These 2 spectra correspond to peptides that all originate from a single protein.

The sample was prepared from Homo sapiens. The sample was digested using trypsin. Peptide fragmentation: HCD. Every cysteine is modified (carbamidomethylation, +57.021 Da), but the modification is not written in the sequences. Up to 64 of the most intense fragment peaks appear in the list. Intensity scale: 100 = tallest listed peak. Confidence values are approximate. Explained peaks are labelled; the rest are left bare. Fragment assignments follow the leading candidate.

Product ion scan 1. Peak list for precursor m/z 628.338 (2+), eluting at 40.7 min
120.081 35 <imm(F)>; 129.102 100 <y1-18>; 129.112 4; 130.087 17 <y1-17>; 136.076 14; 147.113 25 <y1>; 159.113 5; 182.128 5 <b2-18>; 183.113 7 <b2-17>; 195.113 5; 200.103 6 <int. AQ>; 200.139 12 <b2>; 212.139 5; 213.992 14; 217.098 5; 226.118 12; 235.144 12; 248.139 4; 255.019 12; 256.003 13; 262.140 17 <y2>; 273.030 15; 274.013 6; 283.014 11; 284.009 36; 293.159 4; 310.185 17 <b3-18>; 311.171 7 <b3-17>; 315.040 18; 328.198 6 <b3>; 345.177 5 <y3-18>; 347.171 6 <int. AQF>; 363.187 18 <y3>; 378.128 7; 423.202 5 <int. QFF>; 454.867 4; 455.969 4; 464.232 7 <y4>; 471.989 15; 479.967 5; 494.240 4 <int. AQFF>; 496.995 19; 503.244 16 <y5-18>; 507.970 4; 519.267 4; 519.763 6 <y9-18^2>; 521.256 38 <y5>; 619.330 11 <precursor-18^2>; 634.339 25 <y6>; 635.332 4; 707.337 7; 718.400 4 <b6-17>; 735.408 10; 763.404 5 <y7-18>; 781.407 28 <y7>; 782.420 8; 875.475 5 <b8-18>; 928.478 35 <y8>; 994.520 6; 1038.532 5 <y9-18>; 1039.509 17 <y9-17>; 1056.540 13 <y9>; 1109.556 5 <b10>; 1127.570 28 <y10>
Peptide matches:
1. KAQFFLGTTN[Deamidated]K 0.99

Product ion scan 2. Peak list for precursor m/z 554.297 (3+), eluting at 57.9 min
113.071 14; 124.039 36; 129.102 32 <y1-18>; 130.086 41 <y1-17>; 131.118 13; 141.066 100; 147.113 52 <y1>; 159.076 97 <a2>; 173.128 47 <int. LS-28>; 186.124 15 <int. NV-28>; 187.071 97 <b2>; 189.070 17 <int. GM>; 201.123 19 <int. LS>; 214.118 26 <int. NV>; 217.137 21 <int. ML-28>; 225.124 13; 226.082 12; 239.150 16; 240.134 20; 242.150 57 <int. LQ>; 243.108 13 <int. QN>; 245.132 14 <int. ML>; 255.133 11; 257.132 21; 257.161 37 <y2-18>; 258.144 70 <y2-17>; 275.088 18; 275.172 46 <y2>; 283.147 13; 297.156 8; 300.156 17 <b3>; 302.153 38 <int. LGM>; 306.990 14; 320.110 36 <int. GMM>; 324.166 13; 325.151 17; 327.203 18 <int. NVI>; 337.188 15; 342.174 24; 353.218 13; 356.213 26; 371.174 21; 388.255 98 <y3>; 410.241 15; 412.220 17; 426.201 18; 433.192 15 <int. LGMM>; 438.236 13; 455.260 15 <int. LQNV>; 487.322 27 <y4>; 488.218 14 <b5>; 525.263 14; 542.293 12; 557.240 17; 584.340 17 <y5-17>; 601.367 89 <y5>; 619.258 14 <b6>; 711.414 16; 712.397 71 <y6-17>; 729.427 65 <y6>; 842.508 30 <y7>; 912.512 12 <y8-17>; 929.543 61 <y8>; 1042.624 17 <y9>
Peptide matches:
1. GELGMMLSLQNVIQK 0.99

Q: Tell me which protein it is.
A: Armadillo repeat-containing protein 1 (ARMC1, Q9NVT9).

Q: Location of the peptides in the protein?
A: GELGMMLSLQNVIQK (78-92), KAQFFLGTTNK (130-140).

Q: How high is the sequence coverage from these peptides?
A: A total of 26 of 282 residues (9%).